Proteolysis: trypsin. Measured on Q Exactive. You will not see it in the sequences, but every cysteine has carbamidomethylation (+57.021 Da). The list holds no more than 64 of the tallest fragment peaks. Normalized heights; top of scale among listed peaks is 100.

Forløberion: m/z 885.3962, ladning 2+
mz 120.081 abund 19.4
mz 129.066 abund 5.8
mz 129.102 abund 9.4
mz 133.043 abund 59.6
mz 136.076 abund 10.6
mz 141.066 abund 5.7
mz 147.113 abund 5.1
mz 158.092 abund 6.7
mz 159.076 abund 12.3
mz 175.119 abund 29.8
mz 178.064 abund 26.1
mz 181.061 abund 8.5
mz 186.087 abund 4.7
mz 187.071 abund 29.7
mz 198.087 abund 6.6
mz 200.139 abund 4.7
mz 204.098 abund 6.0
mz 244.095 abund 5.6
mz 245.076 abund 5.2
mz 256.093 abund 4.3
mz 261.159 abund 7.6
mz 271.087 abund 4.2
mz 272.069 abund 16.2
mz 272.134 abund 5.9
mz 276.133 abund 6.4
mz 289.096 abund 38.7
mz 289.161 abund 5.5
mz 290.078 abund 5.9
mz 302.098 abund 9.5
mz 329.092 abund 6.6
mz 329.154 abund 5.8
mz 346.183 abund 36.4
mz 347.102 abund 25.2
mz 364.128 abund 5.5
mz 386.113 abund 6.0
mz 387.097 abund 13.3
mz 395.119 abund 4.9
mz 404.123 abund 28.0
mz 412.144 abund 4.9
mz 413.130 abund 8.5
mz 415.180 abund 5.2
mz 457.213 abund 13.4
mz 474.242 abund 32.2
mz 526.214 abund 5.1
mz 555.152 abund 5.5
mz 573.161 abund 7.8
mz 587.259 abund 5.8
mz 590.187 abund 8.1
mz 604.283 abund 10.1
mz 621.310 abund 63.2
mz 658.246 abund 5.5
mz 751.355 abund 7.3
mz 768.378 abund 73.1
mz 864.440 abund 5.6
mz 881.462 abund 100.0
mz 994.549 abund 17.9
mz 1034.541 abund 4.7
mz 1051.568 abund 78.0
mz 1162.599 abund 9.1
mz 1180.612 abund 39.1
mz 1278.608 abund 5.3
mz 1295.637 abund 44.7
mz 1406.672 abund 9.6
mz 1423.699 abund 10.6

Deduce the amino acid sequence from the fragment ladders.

Precursor (2+) at m/z 885.3962: neutral mass 1768.778 Da.

y series, C-terminal end first, starting from the mass of water plus a proton (19.018):
y1 175.119: +156.101 = R
y2 289.161: +114.042 = N
y3 346.183: +57.022 = G
y4 474.242: +128.059 = Q
y5 621.310: +147.068 = F
y6 768.378: +147.068 = F
y7 881.462: +113.084 = L/I
y8 994.549: +113.087 = L/I
y9 1051.568: +57.019 = G
y10 1180.612: +129.044 = E
y11 1295.637: +115.025 = D
y12 1423.699: +128.062 = Q
From the end of the y ladder to the whole peptide (MH+): 346.09 = an unread stretch

b-ion series, N-terminus onward, starting at 1.007 (a proton):
b? 187.071: +186.064 = a gap that fits W, or A + D, or E + G (order open)
b? 347.102: +160.031 = C(+57.02)
b? 590.187: +243.085 = a gap that fits D + Q, or E + N, or G + W (order open)

Partial sequence: <gap 186.064>CQDEGLLFFQGNR. L = Leu or Ile.

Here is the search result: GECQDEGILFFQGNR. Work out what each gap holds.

186.064 = GE (calculated 186.064)
The whole peptide comes to 1768.784 Da, against 1768.778 measured.

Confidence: near certain
Annotated peaks:
120.081 imm F
133.043 imm C(cam)
158.092 y1-NH3
159.076 a2
175.119 y1
186.087 internal QG
187.071 b2
245.076 internal DE
261.159 internal LF
272.069 internal EC-H2O
272.134 y2-NH3
276.133 internal FQ
289.096 internal CQ
289.161 y2
290.078 internal EC
302.098 internal DEG
329.092 b3-H2O
329.154 y3-NH3
346.183 y3
347.102 b3
404.123 internal CQD
415.180 internal DEGI
457.213 y4-NH3
474.242 y4
573.161 b5-NH3
590.187 b5
604.283 y5-NH3
621.310 y5
751.355 y6-NH3
768.378 y6
864.440 y7-NH3
881.462 y7
994.549 y8
1034.541 y9-NH3
1051.568 y9
1162.599 y10-H2O
1180.612 y10
1278.608 y11-NH3
1295.637 y11
1406.672 y12-NH3
1423.699 y12